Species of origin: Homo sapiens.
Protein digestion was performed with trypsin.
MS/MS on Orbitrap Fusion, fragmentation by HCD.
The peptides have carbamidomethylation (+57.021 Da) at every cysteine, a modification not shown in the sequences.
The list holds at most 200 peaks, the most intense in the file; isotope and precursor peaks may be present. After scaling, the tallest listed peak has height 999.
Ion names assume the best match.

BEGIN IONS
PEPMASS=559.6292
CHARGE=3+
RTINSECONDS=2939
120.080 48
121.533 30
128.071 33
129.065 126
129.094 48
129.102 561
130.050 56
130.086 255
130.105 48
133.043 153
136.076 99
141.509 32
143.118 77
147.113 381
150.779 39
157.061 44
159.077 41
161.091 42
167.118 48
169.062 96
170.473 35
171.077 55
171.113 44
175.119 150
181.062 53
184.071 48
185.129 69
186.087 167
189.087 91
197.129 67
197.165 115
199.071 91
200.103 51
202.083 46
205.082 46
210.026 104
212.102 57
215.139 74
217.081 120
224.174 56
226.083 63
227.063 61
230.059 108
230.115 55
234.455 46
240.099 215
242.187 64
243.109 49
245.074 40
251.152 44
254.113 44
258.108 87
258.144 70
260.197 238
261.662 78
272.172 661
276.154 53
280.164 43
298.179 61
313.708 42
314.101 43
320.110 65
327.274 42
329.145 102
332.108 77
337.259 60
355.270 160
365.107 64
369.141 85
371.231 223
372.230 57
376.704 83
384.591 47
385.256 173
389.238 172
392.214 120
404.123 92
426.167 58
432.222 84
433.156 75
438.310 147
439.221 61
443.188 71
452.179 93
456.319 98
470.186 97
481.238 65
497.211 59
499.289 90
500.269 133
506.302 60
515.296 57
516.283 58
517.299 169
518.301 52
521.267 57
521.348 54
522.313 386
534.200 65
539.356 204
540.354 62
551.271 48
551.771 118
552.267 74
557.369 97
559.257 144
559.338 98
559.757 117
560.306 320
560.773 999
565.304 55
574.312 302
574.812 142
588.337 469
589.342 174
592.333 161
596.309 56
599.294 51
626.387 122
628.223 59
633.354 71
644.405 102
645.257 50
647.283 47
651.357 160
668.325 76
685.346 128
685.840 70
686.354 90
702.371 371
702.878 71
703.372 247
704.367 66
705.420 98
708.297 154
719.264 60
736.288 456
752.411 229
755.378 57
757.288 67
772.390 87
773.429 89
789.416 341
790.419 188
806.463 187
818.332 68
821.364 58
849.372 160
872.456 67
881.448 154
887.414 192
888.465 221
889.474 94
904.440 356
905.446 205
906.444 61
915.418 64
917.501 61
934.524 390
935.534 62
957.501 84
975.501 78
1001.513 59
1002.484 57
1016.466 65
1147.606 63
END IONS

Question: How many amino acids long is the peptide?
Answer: 15 residues in total.

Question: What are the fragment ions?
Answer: 147.11 y1 +K, 260.20 y2 +I, 389.24 y3 +E, 517.30 y4 +Q, 588.34 y5 +A, 702.37 y6 +N, 789.42 y7 +S, 904.44 y8 +D, 242.19 b2 +KI, 355.27 b3 +L, 456.32 b4 +T, 557.37 b5 +T, 644.41 b6 +S, 888.47 b8 +ED, 975.50 b9 +S, 129.10 y1-H2O, 130.09 y1-NH3, 371.23 y3-H2O, 499.29 y4-H2O, 500.27 y4-NH3, 685.35 y6-NH3, 772.39 y7-NH3, 887.41 y8-NH3, 1016.47 y9-NH3, 224.17 b2-H2O, 337.26 b3-H2O, 438.31 b4-H2O, 539.36 b5-H2O, 626.39 b6-H2O, 957.50 b9-H2O, 327.27 a3, 314.10 internal SED-H2O, 329.15 internal AQE, 332.11 internal SED, 433.16 internal TSED, 443.19 internal NAQE, 130.11 y1-H2O M+1, 518.30 y4 M+1, 540.35 b5-H2O M+1, 589.34 y5 M+1, 686.35 y6-NH3 M+1, 703.37 y6 M+1, 790.42 y7 M+1, 889.47 b8 M+1, 905.45 y8 M+1, 906.44 y8 M+2

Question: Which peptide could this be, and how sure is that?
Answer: KILTTSEDSNAQEIK (very strong)